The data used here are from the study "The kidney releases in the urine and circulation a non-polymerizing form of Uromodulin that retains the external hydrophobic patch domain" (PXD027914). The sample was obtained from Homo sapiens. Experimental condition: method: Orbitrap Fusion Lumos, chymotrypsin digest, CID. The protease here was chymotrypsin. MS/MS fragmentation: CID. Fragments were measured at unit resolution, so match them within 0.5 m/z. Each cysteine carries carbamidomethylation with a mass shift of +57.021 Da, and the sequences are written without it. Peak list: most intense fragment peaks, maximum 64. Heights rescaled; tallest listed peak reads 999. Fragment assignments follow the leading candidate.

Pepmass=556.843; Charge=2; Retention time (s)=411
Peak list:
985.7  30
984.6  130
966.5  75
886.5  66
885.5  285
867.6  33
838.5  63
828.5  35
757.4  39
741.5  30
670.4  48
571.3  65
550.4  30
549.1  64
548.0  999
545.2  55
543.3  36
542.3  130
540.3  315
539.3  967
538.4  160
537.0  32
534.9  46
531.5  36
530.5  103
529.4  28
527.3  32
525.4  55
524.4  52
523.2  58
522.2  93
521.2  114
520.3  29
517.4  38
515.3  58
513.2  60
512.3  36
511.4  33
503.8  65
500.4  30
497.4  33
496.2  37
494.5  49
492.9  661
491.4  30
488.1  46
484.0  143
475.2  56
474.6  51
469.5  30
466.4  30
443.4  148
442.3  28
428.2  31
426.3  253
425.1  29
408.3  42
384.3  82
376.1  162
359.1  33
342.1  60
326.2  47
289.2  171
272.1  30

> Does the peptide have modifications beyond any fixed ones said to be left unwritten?
No, none to report.

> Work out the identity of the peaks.
548.0 [p-H2O++] | 492.9 [y10++] | 885.5 [y9+] | 426.3 [b5-NH3+] | 443.4 [y9++ or b5+] | 484.0 [b10++ or y10-H2O++] | 542.3 [y5+] | 984.6 [y10+] | 886.5 [y9+ 13C] | 571.3 [b6+] | 838.5 [b9+] | 670.4 [y6+] | 828.5 [y8+] | 867.6 [y9-H2O+] | 428.2 [y4-NH3+] | 741.5 [y7+] | 985.7 [y10+ 13C]

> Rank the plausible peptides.
- KVGSAKPGLQK, 0.99

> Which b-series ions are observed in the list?
b6 and b9.

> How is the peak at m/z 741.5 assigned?
Identity of m/z 741.5: y7+ - the last 7 residues (AKPGLQK), charge 1+.

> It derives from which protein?
Carbonic anhydrase 2 (CA2, P00918), residues 148 to 158.

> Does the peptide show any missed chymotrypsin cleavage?
Count: 1. Location: after L9.